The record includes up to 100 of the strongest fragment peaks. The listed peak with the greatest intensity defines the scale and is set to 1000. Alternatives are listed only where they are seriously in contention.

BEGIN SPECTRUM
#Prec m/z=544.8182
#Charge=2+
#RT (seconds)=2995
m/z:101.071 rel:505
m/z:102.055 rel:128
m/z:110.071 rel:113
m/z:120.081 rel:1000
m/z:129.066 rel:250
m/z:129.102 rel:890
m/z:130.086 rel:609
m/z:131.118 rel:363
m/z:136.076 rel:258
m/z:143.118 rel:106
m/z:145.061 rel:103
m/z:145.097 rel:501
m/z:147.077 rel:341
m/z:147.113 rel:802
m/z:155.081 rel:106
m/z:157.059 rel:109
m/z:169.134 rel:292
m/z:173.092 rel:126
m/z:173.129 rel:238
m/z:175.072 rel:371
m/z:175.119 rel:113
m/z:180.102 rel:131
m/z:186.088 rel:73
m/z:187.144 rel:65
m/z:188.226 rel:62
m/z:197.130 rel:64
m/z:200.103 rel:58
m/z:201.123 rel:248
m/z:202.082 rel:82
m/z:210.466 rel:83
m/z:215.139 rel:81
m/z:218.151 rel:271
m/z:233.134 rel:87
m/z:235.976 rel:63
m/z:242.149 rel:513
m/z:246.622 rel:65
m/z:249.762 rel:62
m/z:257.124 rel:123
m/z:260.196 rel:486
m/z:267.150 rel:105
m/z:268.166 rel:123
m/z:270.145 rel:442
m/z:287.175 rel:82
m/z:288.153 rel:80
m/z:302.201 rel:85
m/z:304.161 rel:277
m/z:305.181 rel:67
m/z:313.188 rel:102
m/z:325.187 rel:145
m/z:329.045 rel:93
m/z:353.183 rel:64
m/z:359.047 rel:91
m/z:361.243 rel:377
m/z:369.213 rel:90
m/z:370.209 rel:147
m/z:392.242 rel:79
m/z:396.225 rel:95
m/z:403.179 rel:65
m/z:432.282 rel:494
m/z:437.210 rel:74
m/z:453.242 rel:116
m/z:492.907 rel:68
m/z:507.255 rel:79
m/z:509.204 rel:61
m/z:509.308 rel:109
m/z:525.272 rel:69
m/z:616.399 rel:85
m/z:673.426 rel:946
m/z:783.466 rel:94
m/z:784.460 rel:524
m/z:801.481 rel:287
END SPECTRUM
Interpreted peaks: 147.113 (y1 +K) | 260.196 (y2 +L) | 361.243 (y3 +T) | 432.282 (y4 +A) | 616.399 (y6 +AI) | 673.426 (y7 +G) | 801.481 (y8 +Q) | 175.072 (b2 +SS) | 288.153 (b3 +L) | 129.102 (y1-H2O) | 130.086 (y1-NH3) | 783.466 (y8-H2O) | 784.460 (y8-NH3) | 392.242 (y8-H2O 2+) | 157.059 (b2-H2O) | 270.145 (b3-H2O) | 147.077 (a2) | 242.149 (int(GAI)) | 257.124 (int(QGA)) | 313.188 (int(GAIA)) | 370.209 (int(LQGA)) | 101.071 (immonium Q)
Assignment: SSLQGAIATLK 0.99
Precursor error: -1.7 ppm
Intensity explained: 54%
Cleavages seen: 8 of 10
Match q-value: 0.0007
Source protein: ATP synthase subunit b (PHATR_43841, B5Y4I1)
Protein positions: 298-308
Precursor neutral mass: 1087.622 Da

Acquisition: The sample was prepared from Phaeodactylum tricornutum. Conditions of this sample: strain: Pt1 CCMP2561; material: cells; time: 7 days. The sample was digested using trypsin. Which instrument and fragmentation? Q Exactive HF and HCD.